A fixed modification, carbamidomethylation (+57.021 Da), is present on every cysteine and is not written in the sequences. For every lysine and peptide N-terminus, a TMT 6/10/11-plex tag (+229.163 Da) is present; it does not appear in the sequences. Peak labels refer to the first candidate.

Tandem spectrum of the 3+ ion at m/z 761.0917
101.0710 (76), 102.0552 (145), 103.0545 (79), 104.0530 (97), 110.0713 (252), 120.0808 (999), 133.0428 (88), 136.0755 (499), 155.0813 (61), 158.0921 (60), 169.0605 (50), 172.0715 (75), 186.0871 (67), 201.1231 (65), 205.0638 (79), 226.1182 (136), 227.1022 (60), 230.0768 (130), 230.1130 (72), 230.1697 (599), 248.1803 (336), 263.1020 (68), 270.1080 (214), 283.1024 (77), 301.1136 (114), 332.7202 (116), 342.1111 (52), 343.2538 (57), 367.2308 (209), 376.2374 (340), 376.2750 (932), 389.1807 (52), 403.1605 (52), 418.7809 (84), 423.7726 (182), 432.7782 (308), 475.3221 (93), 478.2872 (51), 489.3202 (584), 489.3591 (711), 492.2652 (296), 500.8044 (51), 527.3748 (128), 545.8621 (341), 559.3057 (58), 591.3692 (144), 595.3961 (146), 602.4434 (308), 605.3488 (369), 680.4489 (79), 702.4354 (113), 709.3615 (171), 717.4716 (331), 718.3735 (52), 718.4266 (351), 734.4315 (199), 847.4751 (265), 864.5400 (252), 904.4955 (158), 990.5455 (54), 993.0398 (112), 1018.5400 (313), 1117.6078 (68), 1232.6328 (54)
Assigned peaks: y1 +K at 376.28 | y2 +I at 489.36 | y3 +I at 602.44 | y4 +D at 717.47 | y5 +F at 864.54 | b2 +FD at 492.27 | b3 +I at 605.35 | b4 +L at 718.43 | b5 +E at 847.48 | b6 +G at 904.50 | b7 +N at 1018.54 | b8 +V at 1117.61 | b9 +D at 1232.63 | a7 at 990.55 | int. NA-CO at 158.09 | int. GN at 172.07 | int. NA at 186.09 | int. DN at 230.08 | int. FD at 263.10 | int. EGN-H2O at 283.10 | int. EGN at 301.11 | E immonium at 102.06 | F immonium at 120.08 | tag ion at 230.17
What it could be:
#1 FDILEGNVDNAFDIIK [0.90]
Modified residues: only the fixed ones
Elemental formula: C99[13C]8H167N21[15N]2O31
Precursor mass error: +5.5 ppm
Share of listed intensity explained: 53%
Bond coverage: 13 of 15
Source protein: Fibulin-1 (FBLN1, A0A669EUS3)
Protein positions: 616-631
Organism: Oreochromis niloticus

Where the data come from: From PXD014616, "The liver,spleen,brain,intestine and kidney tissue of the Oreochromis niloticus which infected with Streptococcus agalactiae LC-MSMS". The sample comes from Oreochromis niloticus niloticus. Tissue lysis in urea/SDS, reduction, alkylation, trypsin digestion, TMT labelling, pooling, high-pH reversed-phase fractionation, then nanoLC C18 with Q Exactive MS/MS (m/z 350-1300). Sample details: fraction: 10. Digestion of the proteins employed trypsin. Fragmentation: HCD; instrument: Q Exactive.